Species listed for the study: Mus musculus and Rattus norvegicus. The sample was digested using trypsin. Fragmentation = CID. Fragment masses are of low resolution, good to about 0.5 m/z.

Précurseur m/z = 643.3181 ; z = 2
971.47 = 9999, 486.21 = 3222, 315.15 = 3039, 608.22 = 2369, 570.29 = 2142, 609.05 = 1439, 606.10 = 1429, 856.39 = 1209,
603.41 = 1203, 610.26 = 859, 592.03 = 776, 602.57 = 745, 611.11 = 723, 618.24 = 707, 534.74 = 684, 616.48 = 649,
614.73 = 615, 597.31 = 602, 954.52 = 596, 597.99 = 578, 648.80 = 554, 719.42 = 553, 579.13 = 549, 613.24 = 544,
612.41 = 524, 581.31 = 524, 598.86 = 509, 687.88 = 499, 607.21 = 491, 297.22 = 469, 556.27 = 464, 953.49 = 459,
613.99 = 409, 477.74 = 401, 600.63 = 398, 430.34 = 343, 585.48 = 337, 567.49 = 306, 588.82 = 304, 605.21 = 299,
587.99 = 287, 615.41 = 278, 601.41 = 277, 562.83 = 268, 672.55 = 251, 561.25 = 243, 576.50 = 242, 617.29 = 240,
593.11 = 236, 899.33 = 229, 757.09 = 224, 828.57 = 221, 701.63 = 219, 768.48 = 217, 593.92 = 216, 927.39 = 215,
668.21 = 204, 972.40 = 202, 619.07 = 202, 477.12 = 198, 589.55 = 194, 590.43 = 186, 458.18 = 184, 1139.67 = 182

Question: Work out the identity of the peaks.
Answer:
971.47  b8
486.21  b8²⁺
315.15  y3
570.29  b10²⁺
856.39  b7
618.24  b5
719.42  b6
297.22  y3-H2O
953.49  b8-H2O
972.40  b8 13C
619.07  b5 13C
458.18  b4

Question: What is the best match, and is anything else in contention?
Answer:
1. RTSLC(cam)THDPAK (confidence 99%)

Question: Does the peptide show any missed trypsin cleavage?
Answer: 1 skipped, after R1.

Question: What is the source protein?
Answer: Neurexophilin-3 (Nxph3, Q91VX5, Mus musculus), residues 187 to 197 (not unique: other genes encoding it, 1).

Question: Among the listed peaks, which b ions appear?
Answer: b4, b5, b6, b7, b8 and b10.

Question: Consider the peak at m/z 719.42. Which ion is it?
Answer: m/z 719.42 is due to b6, that is, the first 6 residues (RTSLCT), charge 1+.